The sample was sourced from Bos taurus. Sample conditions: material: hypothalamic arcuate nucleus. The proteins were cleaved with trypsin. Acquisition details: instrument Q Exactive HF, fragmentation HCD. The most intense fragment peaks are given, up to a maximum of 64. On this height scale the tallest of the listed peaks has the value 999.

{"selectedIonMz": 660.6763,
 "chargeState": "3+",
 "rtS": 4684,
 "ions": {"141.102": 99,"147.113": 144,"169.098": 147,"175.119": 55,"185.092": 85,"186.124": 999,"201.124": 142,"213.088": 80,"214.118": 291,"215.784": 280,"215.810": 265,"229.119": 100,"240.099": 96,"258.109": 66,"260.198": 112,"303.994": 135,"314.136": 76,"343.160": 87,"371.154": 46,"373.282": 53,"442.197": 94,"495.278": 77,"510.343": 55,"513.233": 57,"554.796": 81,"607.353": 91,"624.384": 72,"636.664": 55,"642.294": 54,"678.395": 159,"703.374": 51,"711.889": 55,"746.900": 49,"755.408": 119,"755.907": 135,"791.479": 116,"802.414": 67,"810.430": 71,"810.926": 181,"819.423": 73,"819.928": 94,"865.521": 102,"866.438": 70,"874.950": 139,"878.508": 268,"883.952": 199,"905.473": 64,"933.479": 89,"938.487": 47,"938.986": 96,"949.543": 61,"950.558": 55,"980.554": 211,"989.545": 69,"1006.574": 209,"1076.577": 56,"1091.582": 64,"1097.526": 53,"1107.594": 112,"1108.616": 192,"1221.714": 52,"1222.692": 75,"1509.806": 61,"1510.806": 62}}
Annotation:
y1 +K: 147.113
y2 +L: 260.198
y3 +L: 373.282
y4 +H: 510.343
y5 +N: 624.384
y7 +QL: 865.521
y8 +D: 980.554
y9 +Q: 1108.616
y10 +L: 1221.714
y12 2+ +SN: 711.889
y13 +S: 1509.806
y13 2+: 755.408
y14 2+ +Q: 819.423
y15 2+ +E: 883.952
y16 2+ +V: 933.479
b2 +NV: 214.118
b3 +E: 343.160
y5-NH3: 607.353
y9-NH3: 1091.582
y12-NH3 2+: 703.374
y13-NH3 2+: 746.900
y14-H2O 2+: 810.430
y14-NH3 2+: 810.926
y15-H2O 2+: 874.950
a2: 186.124
int(VE-CO): 201.124
int(VE): 229.119
int(EQ-H2O): 240.099
int(EQ): 258.109
y13 2+ isotope: 755.907
y14 2+ isotope: 819.928
y13 isotope: 1510.806
Candidates, best first:
* NVEQSSNLQDQLNHLLK: 99%
Intensity explained: 57% | Taxon: Bos taurus | Order taken from the database: S6-N7, Q11-L12
Likely co-fragmented peptide: DPTGASIALFTAR [z=2] - y1 175.119, b2 213.088, b3 314.136, b4 371.154, b5 442.197, y6 678.395, y7 791.479, y8 878.508, y9 949.543, y10 1006.574